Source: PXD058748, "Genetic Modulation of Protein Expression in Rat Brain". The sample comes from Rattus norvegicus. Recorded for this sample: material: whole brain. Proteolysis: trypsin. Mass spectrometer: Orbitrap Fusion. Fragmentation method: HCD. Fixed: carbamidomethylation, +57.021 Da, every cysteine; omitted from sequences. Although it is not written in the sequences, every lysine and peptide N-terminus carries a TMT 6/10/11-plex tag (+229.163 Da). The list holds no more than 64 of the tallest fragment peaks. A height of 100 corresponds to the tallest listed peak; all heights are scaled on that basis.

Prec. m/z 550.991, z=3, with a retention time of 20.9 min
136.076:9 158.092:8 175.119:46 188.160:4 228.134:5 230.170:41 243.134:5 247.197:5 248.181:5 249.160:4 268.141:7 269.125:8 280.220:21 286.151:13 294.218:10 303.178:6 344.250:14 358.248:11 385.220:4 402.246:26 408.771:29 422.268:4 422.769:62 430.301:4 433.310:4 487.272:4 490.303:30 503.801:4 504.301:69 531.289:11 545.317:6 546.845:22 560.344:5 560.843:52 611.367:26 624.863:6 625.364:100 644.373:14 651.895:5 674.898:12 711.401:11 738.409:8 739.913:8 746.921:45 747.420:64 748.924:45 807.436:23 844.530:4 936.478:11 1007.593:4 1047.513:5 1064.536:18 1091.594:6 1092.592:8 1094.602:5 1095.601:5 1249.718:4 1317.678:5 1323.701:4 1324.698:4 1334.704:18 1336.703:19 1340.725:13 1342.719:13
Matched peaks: 175.12 is y1, 303.18 is y2, 402.25 is y3, 531.29 is y4, 644.37 is y5, 807.44 is y6, 936.48 is y7, 1064.54 is y8, 294.22 is b1(2+), 358.25 is b2(2+), 844.53 is b3, 422.77 is b3(2+), 1007.59 is b4, 504.30 is b4(2+), 560.84 is b5(2+), 1249.72 is b6, 625.36 is b6(2+), 674.90 is b7(2+), 158.09 is y1-NH3, 286.15 is y2-NH3, 385.22 is y3-NH3, 1047.51 is y8-NH3, 545.32 is precursor-NH3(3+), 228.13 is int VQ, 243.13 is int LE, 136.08 is imm Y, 230.17 is tag ion
Candidates, best first: {"KQEYLEVQR": 0.99}
Modifications: only the fixed ones
Monoisotopic mass: 1649.9507 Da
Share of listed intensity explained: 54%
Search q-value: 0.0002
Protein: Hepatocyte growth factor-regulated tyrosine kinase substrate (Hgs, Q9JJ50)
Protein positions: 520-528
Measured neutral mass: 1649.951 Da